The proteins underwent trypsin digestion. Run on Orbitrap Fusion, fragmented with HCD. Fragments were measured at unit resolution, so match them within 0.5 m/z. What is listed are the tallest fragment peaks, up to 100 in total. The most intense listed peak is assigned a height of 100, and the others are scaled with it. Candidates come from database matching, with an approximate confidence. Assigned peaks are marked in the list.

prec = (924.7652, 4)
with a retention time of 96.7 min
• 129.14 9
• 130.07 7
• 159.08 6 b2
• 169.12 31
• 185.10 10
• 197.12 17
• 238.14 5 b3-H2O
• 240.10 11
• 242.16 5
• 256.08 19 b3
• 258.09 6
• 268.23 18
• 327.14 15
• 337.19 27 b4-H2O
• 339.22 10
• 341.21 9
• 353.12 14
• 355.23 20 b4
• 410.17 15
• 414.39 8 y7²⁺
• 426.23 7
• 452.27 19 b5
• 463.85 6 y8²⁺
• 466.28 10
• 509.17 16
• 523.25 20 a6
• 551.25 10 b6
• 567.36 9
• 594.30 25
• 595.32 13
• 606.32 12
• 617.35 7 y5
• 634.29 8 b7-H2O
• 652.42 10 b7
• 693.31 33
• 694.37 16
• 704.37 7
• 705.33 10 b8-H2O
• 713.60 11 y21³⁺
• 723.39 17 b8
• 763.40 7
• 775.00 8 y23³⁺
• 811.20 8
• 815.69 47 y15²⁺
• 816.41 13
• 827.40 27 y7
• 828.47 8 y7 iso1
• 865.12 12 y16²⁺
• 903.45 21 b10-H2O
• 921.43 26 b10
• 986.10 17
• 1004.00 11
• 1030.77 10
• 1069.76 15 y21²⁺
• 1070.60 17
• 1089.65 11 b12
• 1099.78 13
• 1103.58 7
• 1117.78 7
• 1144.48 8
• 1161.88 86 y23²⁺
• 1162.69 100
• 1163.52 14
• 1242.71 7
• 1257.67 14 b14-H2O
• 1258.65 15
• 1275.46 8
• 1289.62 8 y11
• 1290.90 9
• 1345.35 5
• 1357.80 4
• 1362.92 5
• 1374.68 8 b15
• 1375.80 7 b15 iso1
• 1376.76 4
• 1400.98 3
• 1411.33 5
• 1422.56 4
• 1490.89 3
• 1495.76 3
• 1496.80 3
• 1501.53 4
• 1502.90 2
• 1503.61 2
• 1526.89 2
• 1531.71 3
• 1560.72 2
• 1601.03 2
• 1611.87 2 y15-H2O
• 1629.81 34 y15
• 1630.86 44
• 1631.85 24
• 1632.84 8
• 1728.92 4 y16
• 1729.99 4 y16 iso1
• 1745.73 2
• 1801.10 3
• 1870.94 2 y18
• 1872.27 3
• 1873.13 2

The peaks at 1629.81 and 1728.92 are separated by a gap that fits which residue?
The gap amounts to 99.11; the matching residue is valine (V) at residue mass 99.07.

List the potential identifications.
* SAPVPVTAPTPAVSVPSPAVAAVPSGVFTDVPISNIRK	99%

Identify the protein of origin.
Dihydrolipoamide acetyltransferase component of pyruvate dehydrogenase complex (XELAEV_18000304mg, A0A974BQI0), residues 373 to 410.

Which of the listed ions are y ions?
y5, y7, y8, y11, y15, y16, y18, y21 and y23.

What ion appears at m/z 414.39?
Assignment for m/z 414.39: y7²⁺, i.e. the last 7 residues (PISNIRK), charge 2+.